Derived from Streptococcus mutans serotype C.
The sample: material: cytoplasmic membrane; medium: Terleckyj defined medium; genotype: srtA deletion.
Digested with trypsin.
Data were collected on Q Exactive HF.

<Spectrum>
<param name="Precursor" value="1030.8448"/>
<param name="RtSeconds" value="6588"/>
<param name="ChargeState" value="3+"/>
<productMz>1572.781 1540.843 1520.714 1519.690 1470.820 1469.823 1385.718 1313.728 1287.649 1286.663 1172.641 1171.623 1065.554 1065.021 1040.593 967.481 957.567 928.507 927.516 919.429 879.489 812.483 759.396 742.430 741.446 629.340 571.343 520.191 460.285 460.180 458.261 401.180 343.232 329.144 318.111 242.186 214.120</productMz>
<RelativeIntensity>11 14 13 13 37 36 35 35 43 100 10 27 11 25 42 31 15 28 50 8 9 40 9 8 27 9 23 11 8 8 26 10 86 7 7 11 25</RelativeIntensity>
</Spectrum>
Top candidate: LKNSSAGTGFNAANGEWVDMIDAGIIDPVK, 90%
PTMs: none
Elemental formula: C135H212N36O45S
Matched intensity: 55%
Cleavages seen: 13 of 29
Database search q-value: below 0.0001
Precursor neutral mass: 3089.513 Da
Explained peaks:
* 242.186 = b2
* 343.232 = y3
* 401.180 = int(WVD)
* 458.261 = y4
* 571.343 = y5
* 741.446 = y7
* 759.396 = b8
* 812.483 = y8
* 927.516 = y9
* 1040.593 = y10
* 1171.623 = y11
* 1286.663 = y12
* 1385.718 = y13
* 1519.690 = b16